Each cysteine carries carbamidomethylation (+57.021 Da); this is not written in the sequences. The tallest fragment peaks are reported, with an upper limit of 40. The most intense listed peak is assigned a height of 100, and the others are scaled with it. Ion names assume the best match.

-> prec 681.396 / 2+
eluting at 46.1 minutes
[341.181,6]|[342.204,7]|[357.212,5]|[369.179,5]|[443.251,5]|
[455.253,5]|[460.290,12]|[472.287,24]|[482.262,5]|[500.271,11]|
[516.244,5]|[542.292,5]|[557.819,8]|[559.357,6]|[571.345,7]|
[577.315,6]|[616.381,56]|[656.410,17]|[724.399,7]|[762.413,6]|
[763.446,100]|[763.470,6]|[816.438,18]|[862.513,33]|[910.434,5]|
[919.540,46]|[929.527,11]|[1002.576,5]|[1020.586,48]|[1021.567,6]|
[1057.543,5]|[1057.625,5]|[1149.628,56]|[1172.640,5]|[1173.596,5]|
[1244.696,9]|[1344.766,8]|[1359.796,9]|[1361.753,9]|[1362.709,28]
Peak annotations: y4 at 460.290, y5 +V at 559.357, y6 +G at 616.381, y7 +F at 763.446, y8 +V at 862.513, y9 +G at 919.540, y10 +T at 1020.586, y11 +E at 1149.628, b3 +VLE at 342.204, b4 +T at 443.251, b5 +G at 500.271, y10-H2O at 1002.576, y12-H2O at 1244.696, b5-H2O at 482.262
Hits:
* VLETGVFGVSVVR (99%)
Calculated mass: 1360.7715 Da | Bonds covered: 8 of 12

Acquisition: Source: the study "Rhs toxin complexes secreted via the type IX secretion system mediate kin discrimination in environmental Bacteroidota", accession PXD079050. The sample originates from Chryseobacterium nematophagum. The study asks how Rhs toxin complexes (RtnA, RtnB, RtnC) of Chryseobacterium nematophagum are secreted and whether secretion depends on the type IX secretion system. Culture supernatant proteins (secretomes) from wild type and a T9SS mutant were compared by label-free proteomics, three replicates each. Experimental condition: material: culture supernatant (secreted proteins); time: overnight culture; extract: TCA precipitation. The peptides come from proteins digested with trypsin. Data acquired on timsTOF HT.